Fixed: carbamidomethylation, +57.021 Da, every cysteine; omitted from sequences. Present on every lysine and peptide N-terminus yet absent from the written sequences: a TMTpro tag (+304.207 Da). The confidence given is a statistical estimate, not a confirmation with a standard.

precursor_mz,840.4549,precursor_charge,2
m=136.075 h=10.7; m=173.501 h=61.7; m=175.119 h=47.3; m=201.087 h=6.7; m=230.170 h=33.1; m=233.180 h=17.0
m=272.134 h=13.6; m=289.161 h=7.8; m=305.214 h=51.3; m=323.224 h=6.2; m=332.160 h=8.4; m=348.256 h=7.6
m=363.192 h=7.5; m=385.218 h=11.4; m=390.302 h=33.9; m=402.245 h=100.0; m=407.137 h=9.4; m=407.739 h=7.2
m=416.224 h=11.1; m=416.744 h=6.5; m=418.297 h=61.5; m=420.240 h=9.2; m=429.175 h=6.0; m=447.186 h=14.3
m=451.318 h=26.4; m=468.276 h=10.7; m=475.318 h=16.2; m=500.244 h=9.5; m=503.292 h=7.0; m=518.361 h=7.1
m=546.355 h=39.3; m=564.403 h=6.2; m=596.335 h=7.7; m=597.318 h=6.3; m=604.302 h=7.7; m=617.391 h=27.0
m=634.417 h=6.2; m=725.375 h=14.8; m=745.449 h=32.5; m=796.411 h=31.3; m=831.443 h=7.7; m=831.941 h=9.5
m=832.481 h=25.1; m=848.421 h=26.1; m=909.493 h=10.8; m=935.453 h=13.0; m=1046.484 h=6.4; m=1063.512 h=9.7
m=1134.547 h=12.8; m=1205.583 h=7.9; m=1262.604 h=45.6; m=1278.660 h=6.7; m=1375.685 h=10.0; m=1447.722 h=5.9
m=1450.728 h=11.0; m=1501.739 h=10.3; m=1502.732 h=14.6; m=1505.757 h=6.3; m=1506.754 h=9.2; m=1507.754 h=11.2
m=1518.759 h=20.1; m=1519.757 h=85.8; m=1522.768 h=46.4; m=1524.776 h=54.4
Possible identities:
1. LGAAQSPFSDLNR | 99%
Precursor error: -0.6 ppm
Intensity explained: 52%
Backbone bonds with an ion: 10 of 12
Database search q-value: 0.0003
From protein: Similar to RIKEN cDNA 2010107G23 (Predicted), isoform CRA_a (Fam241b, F7EPJ6)
Residues: 56-68
Organism: Rattus norvegicus
Neutral mass: 1678.895 Da
Stretches of unproven order: P7-F8, S9-D10
Interpreted peaks:
175.12: y1
272.13: y2-NH3
289.16: y2
305.21: whole tag
332.16: int. SPF
385.22: y3-NH3
390.30: a1
402.25: y3
418.30: b1
447.19: int. PFSD
475.32: b2
500.24: y4-NH3
518.36: a3
546.36: b3
604.30: y5
617.39: b4
745.45: b5
831.44: precursor-H2O^2+
831.94: precursor-NH3^2+
832.48: b6
848.42: y7
935.45: y8
1046.48: y9-NH3
1063.51: y9
1134.55: y10
1205.58: y11
1262.60: y12
1278.66: b10

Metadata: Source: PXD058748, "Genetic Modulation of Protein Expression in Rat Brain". The sample was prepared from Rattus norvegicus. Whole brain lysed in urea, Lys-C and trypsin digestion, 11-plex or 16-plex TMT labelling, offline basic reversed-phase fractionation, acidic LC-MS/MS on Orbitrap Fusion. The sample: material: whole brain. Digestion of the proteins employed trypsin. Data were collected with HCD fragmentation on Orbitrap Fusion.